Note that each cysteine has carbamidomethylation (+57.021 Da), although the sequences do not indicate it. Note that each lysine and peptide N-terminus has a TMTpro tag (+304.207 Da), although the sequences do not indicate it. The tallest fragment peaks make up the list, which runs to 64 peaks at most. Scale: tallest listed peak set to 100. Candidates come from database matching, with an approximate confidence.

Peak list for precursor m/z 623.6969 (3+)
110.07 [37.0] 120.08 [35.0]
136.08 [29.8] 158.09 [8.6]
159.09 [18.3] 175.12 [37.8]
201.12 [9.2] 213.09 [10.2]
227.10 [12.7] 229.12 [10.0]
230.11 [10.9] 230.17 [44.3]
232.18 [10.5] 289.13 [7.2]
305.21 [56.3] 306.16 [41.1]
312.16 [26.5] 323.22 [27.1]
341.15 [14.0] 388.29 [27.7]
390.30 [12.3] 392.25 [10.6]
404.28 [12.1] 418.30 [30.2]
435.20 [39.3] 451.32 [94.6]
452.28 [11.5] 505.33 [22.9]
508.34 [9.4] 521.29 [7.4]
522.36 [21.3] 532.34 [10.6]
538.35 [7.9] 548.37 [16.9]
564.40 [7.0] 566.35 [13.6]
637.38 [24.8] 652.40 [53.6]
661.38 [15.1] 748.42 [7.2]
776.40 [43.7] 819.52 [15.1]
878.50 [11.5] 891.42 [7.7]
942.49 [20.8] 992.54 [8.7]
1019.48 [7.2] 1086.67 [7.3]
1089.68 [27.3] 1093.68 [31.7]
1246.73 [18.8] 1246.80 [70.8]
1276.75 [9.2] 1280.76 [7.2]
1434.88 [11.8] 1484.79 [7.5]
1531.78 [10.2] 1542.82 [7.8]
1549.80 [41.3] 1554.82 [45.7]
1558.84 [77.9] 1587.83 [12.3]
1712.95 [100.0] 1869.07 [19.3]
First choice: LKQDILDEMR
Confidence: 99%
Alternative assignments: -
Precursor mass error: +0.1 ppm | Explained intensity: 23% | From protein: Protein enabled homolog (Enah, Q03173) | Position in protein: 769-778 | Measured neutral mass: 1868.069 Da | Order not shown by the fragments: I5-D7
Peak identities: y1-NH3+ = 158.09, y1+ = 175.12, y2-NH3+ = 289.13, whole tag = 305.21, y2+ = 306.16, a1+ = 390.30, b1+ = 418.30, y3+ = 435.20, y6+ = 776.40, y7+ = 891.42, y8+ = 1019.48, b4+ = 1093.68, b7+ = 1434.88, precursor+ = 1869.07

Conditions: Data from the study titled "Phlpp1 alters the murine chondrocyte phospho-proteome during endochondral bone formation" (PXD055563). The biological material was derived from Mus musculus. Conditions of this sample: material: chondrocytes; extract: total protein (unenriched); fraction: 08. enzyme=trypsin. MS instrument: Orbitrap Fusion Lumos.